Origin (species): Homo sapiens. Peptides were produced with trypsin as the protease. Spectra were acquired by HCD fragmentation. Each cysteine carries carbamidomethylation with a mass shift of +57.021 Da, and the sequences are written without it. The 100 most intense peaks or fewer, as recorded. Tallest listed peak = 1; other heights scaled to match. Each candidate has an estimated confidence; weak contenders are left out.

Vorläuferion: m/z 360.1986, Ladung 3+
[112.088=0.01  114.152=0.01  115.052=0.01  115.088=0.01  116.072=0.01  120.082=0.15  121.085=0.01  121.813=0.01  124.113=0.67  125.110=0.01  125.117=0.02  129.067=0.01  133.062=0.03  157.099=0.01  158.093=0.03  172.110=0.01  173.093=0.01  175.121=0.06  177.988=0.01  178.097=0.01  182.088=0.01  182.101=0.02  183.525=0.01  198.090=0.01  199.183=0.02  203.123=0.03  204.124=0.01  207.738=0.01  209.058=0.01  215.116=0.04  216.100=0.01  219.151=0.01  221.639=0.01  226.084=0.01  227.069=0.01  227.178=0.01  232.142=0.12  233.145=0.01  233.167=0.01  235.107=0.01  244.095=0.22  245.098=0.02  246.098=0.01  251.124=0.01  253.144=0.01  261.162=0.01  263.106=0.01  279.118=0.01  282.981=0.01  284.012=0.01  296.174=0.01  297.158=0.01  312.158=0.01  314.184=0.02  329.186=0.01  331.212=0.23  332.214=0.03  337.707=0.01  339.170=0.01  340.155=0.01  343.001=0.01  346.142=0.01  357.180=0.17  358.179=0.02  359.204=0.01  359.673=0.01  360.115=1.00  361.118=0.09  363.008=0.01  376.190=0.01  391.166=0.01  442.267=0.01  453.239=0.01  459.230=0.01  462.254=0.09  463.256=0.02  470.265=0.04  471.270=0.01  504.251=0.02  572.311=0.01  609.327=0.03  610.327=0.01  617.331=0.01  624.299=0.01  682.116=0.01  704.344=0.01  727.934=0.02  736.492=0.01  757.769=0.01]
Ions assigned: [(175.12, "y1"), (232.14, "y2"), (331.21, "y3"), (462.25, "y4"), (609.33, "y5"), (244.10, "b2"), (357.18, "b3"), (470.27, "b4"), (617.33, "b5"), (158.09, "y1-NH3"), (215.12, "y2-NH3"), (314.18, "y3-NH3"), (226.08, "b2-H2O"), (227.07, "b2-NH3"), (339.17, "b3-H2O"), (340.16, "b3-NH3"), (453.24, "b4-NH3"), (216.10, "a2"), (329.19, "a3"), (442.27, "a4"), (157.10, "internal VG"), (199.18, "internal II-CO"), (227.18, "internal II"), (233.17, "internal IF-CO"), (251.12, "internal FM-CO"), (261.16, "internal IF"), (279.12, "internal FM"), (112.09, "Imm-R-NH3"), (120.08, "Imm-F"), (121.09, "Imm-F iso1"), (233.15, "y2 iso1"), (245.10, "b2 iso1"), (332.21, "y3 iso1"), (463.26, "y4 iso1"), (471.27, "b4 iso1"), (610.33, "y5 iso1")]
Shortlist:
#1 DQIIFMVGR	0.99
Modifications: none
Theoretical neutral mass: 1077.5641 Da
Mass error: +9.1 ppm
Explained intensity: 40%
Measured neutral mass: 1077.574 Da
Order taken from the database: D1-Q2